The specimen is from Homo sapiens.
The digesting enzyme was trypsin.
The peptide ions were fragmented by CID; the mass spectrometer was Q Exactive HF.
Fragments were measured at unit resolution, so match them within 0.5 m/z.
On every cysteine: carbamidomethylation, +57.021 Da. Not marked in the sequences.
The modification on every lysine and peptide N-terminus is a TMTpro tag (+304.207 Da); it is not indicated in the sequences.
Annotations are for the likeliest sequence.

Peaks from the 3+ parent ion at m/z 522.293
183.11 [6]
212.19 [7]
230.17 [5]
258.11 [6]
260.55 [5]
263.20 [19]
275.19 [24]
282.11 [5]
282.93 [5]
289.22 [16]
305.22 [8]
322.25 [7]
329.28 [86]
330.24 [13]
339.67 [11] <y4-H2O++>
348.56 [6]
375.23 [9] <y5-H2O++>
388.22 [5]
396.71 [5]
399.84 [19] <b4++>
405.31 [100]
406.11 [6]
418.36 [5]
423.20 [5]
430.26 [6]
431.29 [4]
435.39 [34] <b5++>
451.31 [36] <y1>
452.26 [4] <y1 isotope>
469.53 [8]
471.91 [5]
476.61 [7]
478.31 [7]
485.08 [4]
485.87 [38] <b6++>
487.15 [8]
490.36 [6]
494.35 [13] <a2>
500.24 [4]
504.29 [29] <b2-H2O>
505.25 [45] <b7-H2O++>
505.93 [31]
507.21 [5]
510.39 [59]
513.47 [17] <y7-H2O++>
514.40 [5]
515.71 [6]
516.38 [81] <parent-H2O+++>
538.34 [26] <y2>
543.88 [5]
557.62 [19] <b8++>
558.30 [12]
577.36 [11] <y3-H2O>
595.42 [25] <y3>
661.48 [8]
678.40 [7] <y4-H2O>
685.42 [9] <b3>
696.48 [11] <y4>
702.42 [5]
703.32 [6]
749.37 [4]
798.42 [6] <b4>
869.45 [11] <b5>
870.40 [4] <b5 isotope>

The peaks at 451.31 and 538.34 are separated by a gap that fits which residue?
The step is 87.03; serine (S) has residue mass 87.03 and matches it.

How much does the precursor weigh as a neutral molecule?
1563.857 Da, from (m/z − 1.00728) × 3.

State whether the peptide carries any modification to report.
No, none.

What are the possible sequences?
GCYLATGSK
Chance of being right: 0.99

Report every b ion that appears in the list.
b3, b4, b5, b6 and b8.